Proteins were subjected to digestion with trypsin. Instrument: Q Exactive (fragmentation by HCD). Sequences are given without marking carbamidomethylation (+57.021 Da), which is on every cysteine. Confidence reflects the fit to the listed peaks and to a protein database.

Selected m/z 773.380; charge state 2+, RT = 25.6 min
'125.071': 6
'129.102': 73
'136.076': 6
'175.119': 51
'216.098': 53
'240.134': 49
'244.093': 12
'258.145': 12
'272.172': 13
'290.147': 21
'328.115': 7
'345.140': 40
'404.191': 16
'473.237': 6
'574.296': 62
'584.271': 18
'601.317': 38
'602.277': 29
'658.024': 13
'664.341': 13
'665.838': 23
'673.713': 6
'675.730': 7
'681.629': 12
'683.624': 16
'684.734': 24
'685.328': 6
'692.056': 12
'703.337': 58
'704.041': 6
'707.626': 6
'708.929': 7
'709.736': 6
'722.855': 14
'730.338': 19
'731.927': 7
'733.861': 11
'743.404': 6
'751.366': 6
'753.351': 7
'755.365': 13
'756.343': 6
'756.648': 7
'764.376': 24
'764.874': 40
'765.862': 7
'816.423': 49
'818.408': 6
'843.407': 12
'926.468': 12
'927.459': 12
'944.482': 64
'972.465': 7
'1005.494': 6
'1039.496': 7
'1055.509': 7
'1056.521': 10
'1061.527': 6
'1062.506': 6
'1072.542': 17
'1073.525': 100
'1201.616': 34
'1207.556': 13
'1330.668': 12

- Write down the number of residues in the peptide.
  Residues: 13.

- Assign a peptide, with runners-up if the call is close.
  TNEKEQLQ(+0.98)GLNDR, probability 99%

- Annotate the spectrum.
  y9 = 1073.525 | y8 = 944.482 | y5 = 574.296 | y6 = 703.337 | b2 = 216.098 | y1 = 175.119 | internal EK-18 = 240.134 | y7 = 816.423 | b3 = 345.140 | parent-17^2 = 764.874 | y10^2 = 601.317 | y10 = 1201.616 | b5 = 602.277 | parent-18^2 = 764.376 | y11^2 = 665.838 | y2 = 290.147 | b6 = 730.338 | b5-18 = 584.271 | y3 = 404.191 | y12^2 = 722.855 | internal NE = 244.093 | internal EK = 258.145 | y11 = 1330.668 | y8-17 = 927.459 | y8-18 = 926.468 | b3-17 = 328.115 | y9-18 = 1055.509 | b8 = 972.465 | b4 = 473.237 | y6-18 = 685.328

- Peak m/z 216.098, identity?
  The peak at m/z 216.098 is assigned to b2, which represents the first 2 residues (TN), charge 1+.

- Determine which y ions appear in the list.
  y1, y2, y3, y5, y6, y7, y8, y9, y10, y11 and y12.

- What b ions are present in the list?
  b2, b3, b4, b5, b6 and b8.

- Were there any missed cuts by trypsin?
  The enzyme failed to cut after K4, giving a count of 1.